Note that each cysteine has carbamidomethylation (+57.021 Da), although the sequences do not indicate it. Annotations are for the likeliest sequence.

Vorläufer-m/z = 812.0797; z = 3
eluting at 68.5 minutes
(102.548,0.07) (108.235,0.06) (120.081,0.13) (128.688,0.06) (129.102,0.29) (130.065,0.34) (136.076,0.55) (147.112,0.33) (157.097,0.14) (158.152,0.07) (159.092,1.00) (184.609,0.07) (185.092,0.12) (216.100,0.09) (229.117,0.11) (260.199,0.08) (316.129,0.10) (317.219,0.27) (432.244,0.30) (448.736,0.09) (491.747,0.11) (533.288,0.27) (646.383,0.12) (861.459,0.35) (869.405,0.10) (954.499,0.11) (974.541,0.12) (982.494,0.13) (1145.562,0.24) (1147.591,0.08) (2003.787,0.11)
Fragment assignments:
| m/z | ion |
|---|---|
| 129.102 | y(1)-H2O |
| 136.076 | Imm-Y |
| 147.112 | y(1) |
| 157.097 | a(2) |
| 159.092 | Imm-W |
| 185.092 | b(2) |
| 216.100 | int SQ |
| 260.199 | y(2) |
| 316.129 | int WE |
| 317.219 | y(3) |
| 432.244 | y(4) |
| 491.747 | b(9)++ |
| 533.288 | y(5) |
| 646.383 | y(6) |
| 861.459 | y(8) |
| 869.405 | b(8) |
| 954.499 | a(9) |
| 974.541 | y(9) |
| 982.494 | b(9) |
| 1145.562 | b(10) |
Best hit: SPGVDREQLYWELSQLTN(deam)GIK, probability 99%
Chemical formula: C108H168N28O36
Monoisotopic mass: 2433.2176 Da
Mass error: -0.1 ppm
Matched intensity: 80%
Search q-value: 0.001
Taxon: Homo sapiens
Precursor neutral mass: 2433.217 Da
Order taken from the database: S1-P2, G3-Q8, W11-E12, S14-Q15

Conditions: The sample derives from Homo sapiens. Recorded for this sample: material: well-differentiated pediatric bronchial epithelial cell culture secretome; time: 96 hours post-infection. Enzymatic digestion was performed using trypsin. Mass spectrometer Q Exactive, fragmentation HCD.